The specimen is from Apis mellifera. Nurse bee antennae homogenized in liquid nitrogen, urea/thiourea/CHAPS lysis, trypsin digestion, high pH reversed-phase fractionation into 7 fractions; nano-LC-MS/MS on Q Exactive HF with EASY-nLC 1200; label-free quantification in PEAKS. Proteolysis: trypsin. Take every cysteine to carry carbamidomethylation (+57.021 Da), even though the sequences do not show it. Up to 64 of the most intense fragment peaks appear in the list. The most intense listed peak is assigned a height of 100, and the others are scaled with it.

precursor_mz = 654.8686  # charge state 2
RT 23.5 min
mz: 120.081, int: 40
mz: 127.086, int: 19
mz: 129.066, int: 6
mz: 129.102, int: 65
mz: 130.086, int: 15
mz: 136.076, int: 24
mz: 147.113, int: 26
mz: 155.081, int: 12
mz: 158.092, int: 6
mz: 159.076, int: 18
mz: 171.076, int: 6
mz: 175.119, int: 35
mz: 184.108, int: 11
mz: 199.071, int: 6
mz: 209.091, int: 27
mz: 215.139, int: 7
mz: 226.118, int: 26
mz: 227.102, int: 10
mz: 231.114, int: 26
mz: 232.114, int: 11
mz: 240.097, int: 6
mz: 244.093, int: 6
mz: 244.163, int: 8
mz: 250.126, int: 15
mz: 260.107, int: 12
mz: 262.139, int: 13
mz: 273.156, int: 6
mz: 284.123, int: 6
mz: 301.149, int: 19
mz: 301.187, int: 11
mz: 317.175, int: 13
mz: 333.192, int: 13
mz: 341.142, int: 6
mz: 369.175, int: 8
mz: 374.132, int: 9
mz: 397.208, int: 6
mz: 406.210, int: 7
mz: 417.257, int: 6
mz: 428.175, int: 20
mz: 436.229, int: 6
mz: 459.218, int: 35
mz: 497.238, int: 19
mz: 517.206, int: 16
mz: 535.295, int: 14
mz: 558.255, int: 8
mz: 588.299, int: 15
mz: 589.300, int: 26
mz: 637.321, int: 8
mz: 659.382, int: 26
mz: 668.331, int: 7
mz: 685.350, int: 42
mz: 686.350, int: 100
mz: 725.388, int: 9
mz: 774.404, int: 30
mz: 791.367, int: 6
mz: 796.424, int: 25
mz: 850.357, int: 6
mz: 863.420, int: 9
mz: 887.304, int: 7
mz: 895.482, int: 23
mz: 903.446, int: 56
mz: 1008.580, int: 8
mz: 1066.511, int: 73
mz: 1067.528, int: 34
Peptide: TGAALVAHNLVDK
Conf.: 0.90
Theoretical neutral mass: 1307.7197 Da
Bonds covered: 7 of 12
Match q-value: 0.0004
Protein match: Aldehyde dehydrogenase, mitochondrial (550687, A0A7M7R7A7)
Residues: 238-250
Observed mass: 1307.723 Da
Order taken from the database: T1-G2, H8-V11
Peak assignments: {"129.102": "y1-H2O", "147.113": "y1", "796.424": "y7", "895.482": "y8", "301.149": "b4", "159.076": "b2", "130.086": "y1-NH3", "262.139": "y2", "725.388": "y6", "1008.580": "y9", "273.156": "a4"}